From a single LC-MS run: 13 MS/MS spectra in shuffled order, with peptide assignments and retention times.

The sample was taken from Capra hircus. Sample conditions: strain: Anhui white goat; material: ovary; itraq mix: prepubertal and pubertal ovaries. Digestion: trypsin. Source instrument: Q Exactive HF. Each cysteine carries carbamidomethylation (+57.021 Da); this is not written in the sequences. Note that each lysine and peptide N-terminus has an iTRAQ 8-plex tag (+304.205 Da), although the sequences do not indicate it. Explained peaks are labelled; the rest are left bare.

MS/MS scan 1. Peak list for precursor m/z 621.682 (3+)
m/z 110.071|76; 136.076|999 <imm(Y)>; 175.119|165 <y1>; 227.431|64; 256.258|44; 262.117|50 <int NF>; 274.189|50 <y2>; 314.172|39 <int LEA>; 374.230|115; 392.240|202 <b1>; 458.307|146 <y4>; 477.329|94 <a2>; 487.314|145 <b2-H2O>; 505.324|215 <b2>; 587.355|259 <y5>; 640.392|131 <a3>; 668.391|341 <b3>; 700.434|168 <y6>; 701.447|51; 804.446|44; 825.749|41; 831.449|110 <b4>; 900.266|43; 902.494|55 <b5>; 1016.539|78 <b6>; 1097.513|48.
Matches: {"SLYYANFLEALVR": "99%"}
tR = 59.7 min

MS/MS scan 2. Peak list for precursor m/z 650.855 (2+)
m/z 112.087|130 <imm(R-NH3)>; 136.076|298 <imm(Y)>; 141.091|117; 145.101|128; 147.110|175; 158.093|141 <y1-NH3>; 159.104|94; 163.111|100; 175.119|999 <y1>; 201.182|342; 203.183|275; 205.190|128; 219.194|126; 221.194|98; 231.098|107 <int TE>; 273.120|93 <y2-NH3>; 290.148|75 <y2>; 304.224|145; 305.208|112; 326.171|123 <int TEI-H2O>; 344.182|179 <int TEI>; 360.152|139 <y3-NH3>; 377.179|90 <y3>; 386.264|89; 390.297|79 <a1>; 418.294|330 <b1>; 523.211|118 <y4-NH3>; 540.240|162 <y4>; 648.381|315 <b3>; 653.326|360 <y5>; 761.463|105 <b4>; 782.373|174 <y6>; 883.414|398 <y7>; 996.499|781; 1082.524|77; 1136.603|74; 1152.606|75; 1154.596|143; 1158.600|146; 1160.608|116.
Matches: {"LTEIYSDR": "99%"}
tR = 39.3 min

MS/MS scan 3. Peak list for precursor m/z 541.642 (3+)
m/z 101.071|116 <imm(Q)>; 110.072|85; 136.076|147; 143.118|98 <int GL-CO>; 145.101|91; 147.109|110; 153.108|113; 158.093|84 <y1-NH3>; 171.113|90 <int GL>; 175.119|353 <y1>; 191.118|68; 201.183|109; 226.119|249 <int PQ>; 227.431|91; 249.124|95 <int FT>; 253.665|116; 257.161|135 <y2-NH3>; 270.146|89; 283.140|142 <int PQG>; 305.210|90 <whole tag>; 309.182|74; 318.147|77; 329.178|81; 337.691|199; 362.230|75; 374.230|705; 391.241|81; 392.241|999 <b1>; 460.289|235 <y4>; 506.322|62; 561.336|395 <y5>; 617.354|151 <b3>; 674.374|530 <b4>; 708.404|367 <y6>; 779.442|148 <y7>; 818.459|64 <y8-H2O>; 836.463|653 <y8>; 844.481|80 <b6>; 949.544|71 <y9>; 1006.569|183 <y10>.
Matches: {"SPQGLGAFTSVVR": "99%"}
tR = 45.4 min

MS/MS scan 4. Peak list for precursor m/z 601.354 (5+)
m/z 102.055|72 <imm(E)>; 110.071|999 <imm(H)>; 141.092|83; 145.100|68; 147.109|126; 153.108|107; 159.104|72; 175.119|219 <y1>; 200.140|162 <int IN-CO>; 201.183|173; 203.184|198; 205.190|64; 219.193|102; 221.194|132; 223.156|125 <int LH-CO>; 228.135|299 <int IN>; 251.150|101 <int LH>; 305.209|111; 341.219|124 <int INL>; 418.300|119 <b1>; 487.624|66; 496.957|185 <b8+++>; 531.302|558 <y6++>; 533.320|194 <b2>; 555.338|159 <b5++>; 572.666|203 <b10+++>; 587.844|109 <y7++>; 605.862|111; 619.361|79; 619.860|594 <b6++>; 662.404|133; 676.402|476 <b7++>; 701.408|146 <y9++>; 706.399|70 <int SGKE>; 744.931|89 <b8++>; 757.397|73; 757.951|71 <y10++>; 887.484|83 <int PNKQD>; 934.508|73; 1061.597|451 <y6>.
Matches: {"LDSGKELHINLIPNKQDR": "99%"}
tR = 39.6 min

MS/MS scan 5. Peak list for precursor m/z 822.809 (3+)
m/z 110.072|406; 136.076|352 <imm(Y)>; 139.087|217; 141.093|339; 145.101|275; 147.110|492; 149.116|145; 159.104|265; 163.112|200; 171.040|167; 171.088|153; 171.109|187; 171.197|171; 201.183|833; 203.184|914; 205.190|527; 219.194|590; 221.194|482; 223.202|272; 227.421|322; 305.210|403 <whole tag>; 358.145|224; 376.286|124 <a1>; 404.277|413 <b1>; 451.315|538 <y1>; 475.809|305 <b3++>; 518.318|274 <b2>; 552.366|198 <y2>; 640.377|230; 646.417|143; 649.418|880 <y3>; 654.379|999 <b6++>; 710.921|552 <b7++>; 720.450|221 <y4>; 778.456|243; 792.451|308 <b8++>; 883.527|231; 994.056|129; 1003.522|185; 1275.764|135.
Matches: {"VNKPMELYYAPTK": "99%"}
tR = 39.8 min

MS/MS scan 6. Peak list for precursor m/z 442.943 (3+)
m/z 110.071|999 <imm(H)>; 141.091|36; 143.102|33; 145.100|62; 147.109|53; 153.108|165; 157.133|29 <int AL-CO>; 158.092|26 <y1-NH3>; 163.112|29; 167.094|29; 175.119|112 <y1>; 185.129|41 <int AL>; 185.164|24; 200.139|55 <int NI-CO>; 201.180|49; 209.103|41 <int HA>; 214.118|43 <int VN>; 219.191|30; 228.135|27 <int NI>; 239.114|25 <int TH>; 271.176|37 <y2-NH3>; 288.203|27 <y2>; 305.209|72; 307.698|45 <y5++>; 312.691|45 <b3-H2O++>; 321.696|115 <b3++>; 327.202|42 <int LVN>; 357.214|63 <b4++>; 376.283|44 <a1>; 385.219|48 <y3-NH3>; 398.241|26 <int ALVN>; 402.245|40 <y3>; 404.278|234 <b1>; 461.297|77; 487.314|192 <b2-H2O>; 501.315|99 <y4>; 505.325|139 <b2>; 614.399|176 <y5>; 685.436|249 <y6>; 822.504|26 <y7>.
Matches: {"VTHALVNIR": "99%"}
tR = 34.2 min

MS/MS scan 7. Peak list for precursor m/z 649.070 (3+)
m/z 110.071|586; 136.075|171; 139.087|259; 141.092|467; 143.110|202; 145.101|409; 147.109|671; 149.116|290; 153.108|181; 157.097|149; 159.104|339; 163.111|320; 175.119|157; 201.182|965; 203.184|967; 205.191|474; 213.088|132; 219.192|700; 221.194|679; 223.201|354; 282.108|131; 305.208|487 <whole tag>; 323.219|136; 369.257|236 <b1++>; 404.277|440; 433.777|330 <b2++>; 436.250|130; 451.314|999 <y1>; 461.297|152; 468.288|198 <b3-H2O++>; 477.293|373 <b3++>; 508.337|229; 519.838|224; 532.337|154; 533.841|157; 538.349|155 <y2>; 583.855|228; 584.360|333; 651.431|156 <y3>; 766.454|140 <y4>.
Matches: {"KESILDLSK": "99%"}
tR = 39.3 min

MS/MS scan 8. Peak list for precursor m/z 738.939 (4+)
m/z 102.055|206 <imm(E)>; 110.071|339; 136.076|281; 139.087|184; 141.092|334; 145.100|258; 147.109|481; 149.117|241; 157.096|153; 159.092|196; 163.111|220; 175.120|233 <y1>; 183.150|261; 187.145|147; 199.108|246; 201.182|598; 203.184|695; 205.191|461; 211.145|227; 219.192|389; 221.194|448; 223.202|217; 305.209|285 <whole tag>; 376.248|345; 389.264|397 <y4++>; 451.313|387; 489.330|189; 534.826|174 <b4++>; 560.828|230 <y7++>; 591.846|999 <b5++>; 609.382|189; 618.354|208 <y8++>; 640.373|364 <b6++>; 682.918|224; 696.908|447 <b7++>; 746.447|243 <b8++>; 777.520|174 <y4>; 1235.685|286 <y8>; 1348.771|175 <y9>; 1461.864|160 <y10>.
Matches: {"TKTENPLVLIDEVDKIGR": "99%"}
tR = 52.7 min

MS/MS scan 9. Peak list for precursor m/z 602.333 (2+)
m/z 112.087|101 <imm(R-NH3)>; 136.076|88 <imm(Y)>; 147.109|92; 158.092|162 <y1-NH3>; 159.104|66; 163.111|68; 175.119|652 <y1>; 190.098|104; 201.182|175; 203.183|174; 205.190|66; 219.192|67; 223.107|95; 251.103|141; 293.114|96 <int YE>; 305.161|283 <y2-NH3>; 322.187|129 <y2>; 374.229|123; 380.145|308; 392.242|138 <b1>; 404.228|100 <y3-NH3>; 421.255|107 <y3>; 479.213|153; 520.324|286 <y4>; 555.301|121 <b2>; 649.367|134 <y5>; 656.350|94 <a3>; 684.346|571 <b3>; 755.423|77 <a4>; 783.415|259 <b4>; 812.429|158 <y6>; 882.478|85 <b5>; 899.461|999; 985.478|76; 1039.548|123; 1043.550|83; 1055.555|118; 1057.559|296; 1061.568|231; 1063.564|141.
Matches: {"SYEVVFR": "99%"}
tR = 38.6 min

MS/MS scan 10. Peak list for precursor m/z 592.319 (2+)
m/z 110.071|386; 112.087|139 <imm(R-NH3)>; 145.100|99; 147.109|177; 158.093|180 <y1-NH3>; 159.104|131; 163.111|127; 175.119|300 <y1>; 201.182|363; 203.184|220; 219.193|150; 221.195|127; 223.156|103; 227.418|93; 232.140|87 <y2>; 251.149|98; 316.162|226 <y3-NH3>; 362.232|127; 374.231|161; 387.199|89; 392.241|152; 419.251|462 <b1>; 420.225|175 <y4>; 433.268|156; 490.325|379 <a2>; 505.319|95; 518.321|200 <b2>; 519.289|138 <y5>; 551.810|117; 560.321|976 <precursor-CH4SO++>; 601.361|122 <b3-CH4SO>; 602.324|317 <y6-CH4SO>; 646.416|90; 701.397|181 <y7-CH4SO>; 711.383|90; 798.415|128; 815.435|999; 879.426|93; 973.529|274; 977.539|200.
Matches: {"NVM(ox)VSTGR": "99%"}
tR = 22.6 min

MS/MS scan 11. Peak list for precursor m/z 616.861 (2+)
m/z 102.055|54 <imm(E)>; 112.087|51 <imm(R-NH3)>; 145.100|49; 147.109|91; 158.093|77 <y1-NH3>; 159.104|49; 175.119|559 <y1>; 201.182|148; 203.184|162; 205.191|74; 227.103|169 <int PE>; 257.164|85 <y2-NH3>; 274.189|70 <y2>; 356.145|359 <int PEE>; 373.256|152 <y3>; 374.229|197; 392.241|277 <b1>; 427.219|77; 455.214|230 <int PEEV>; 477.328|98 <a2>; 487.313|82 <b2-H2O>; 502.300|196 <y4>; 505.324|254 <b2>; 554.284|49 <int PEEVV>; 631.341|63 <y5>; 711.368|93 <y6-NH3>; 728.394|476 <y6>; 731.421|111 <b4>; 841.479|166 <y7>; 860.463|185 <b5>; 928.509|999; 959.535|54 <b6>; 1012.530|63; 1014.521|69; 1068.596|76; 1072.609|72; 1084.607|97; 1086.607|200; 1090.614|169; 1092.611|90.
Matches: {"SLPEEVVR": "99%"}
tR = 34.6 min

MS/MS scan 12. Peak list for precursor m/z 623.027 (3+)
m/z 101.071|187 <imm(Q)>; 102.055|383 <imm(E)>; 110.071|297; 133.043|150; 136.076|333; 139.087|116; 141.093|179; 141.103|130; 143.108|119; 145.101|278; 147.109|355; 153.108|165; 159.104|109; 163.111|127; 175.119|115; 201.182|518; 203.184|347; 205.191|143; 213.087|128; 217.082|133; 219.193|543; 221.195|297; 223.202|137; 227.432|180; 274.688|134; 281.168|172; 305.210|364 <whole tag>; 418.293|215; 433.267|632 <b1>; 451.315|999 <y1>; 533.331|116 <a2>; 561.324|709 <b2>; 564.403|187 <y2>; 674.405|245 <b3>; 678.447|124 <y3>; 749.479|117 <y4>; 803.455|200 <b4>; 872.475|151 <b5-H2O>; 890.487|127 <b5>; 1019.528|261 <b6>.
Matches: {"QQIESEVANLK": "99%"}
tR = 42.4 min

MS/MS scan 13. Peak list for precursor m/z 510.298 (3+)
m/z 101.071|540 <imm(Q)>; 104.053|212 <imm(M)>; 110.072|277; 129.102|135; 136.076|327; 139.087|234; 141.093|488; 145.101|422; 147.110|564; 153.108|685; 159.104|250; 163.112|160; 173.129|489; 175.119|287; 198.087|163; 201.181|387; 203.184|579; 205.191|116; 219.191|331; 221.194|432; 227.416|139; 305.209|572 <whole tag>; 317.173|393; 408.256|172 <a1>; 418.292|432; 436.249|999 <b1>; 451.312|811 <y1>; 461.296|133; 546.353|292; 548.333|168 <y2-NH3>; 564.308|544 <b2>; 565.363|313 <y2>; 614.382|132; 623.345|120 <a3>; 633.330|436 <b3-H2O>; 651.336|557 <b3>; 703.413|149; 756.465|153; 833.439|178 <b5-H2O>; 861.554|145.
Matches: {"MQSLSLNK": "90%"}
tR = 37.8 min